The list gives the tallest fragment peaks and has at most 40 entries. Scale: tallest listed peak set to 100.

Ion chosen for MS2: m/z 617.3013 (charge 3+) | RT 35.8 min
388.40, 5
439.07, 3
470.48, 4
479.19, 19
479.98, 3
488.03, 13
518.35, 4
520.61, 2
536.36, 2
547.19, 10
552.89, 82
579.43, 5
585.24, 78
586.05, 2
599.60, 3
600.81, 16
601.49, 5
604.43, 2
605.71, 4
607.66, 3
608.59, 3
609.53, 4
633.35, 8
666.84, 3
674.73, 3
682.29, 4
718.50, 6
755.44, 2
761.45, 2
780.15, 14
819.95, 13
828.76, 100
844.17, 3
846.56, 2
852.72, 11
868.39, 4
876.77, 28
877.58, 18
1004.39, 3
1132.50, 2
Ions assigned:
ion	m/z
y14^2+	828.76
y14^3+	552.89
y15^3+	585.24
y15^2+	876.77
y8-H2O^2+ or y8-NH3^2+	479.19
y13^2+	780.15
y8^2+	488.03
b15^2+	852.72
b6	633.35
y6	718.50
y3	388.40
b5	518.35
y10^2+	609.53
y11^2+	666.84
b9	1004.39
y7	846.56
b7	761.45
y5	604.43
b10	1132.50
Hits:
  PPPPEDQDQQNTDKIK (99%)
Chemical formula: C78H124N22O30
Matched intensity: 78%
Bonds covered: 12 of 15
Source protein: Biopolymer transport protein ExbD/TolR (BatF92_33550, A0A139JTP0)
Location: 44-59
Taxon: Bacteroides thetaiotaomicron
Specificity: one end was not made by the enzyme
Order not fixed by the main ion series: P4-E5, T12-D13, K14-I15

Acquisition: The sample was obtained from Bacteroides thetaiotaomicron. Proteins were subjected to digestion with trypsin. Instrument = LTQ Orbitrap Classic; fragmentation = CID. Fragment m/z values are accurate only to about 0.5.